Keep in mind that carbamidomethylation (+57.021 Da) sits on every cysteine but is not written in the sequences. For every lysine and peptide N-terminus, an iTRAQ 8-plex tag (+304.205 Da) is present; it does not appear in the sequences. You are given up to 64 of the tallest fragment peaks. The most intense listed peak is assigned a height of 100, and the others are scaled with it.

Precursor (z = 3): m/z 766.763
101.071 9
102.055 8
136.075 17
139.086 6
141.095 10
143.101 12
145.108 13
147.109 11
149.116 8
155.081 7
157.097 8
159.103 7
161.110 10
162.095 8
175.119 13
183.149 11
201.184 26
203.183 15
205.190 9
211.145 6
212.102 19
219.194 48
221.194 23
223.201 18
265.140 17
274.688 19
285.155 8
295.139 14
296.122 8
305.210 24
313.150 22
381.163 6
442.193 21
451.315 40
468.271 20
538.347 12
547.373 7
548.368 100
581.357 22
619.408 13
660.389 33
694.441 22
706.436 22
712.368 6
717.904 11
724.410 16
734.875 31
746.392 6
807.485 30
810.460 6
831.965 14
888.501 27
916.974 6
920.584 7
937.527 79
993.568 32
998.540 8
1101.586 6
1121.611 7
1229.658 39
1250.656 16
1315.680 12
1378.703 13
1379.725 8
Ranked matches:
* YLLNEPSEQLTSAPK - 99%
Chemical formula: C89[13C]14H168N24[15N]2O32
Calculated mass: 2297.2728 Da
Matched intensity: 42%
Cleavages seen: 12 of 14
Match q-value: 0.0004
Precursor neutral mass: 2297.267 Da
Annotated peaks:
101.071: immonium Q
102.055: immonium E
136.075: immonium Y
274.688: y2²⁺
305.210: tag ion
442.193: int. PSEQ
451.315: y1
468.271: b1
548.368: y2
581.357: b2
619.408: y3
694.441: b3
706.436: y4
807.485: y5
937.527: b5
1121.611: b7
1250.656: b8
1378.703: b9

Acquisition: The sample originates from Phaeodactylum tricornutum. Recorded for this sample: material: cells. Protein cleavage by trypsin. The instrument in this experiment was LTQ Orbitrap Velos.